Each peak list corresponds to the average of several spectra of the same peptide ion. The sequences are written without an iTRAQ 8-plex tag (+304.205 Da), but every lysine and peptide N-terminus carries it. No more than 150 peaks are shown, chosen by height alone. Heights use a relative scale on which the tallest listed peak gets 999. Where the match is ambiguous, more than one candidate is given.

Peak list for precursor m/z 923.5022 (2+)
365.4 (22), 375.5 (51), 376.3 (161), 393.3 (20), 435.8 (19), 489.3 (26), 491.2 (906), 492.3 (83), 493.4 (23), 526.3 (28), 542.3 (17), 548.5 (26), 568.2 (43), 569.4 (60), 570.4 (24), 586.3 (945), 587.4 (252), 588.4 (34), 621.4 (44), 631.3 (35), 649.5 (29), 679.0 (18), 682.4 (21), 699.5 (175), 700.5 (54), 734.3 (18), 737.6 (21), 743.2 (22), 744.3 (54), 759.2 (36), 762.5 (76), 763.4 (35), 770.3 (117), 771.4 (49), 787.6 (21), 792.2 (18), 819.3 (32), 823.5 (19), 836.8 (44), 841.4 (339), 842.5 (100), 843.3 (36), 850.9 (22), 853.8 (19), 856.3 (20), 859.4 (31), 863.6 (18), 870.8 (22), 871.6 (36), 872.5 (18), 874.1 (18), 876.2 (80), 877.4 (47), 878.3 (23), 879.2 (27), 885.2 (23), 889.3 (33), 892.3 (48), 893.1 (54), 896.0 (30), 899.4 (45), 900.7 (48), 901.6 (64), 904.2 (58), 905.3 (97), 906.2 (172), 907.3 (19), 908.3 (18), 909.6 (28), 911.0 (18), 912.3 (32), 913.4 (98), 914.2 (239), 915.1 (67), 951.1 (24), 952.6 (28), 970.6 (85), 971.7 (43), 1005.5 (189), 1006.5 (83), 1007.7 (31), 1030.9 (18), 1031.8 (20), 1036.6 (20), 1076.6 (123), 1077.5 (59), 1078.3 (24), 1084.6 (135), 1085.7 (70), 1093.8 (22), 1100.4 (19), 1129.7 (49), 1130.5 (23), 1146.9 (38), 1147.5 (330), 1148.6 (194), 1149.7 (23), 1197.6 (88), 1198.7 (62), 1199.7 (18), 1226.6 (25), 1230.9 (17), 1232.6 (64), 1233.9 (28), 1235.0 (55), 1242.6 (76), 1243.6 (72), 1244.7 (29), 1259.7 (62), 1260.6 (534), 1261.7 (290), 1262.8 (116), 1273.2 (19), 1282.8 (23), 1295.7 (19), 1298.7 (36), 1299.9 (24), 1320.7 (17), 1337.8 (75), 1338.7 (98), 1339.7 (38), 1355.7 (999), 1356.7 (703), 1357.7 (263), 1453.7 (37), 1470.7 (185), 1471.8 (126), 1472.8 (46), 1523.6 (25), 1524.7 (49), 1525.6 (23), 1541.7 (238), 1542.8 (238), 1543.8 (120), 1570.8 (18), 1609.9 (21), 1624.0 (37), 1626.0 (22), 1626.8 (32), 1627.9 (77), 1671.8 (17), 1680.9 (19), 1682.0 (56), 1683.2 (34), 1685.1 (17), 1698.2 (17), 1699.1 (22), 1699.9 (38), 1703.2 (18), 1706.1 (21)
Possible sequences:
#1 ADGTLNEAAIPNVTR 99%
PTMs: only the fixed ones
Bonds covered: 12 of 14
Fragment matches: b1 (376.3) | y4 (489.3) | b2 (491.2) | b2 M+1 (492.3) | y5-NH3 (569.4) | y5-NH3 M+1 (570.4) | y5 (586.3) | y5 M+1 (587.4) | a4 (621.4) | b4-H2O (631.3) | b4 (649.5) | y6-NH3 (682.4) | y6 (699.5) | y6 M+1 (700.5) | b5-H2O (744.3) | b5 (762.5) | b5 M+1 (763.4) | y7 (770.3) | y7 M+1 (771.4) | y8 (841.4) | y8 M+1 (842.5) | b6-NH3 (859.4) | precursor-H2O^2 (914.2) | y9 (970.6) | y9 M+1 (971.7) | b7 (1005.5) | b7 M+1 (1006.5) | b8 (1076.6) | b8 M+1 (1077.5) | y10 (1084.6) | y10 M+1 (1085.7) | b9 (1147.5) | b9 M+1 (1148.6) | y11 (1197.6) | y11 M+1 (1198.7) | a10 (1232.6) | b10-H2O (1242.6) | b10 (1260.6) | b10 M+1 (1261.7) | y12 (1298.7) | y12 M+1 (1299.9) | y13-NH3 (1338.7) | y13 (1355.7) | y13 M+1 (1356.7) | b11 (1357.7) | y14 (1470.7) | b13 (1570.8)

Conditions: Sample organism: Arabidopsis thaliana. Note that fragmentation was by CID. Fragment m/z values are accurate only to about 0.5.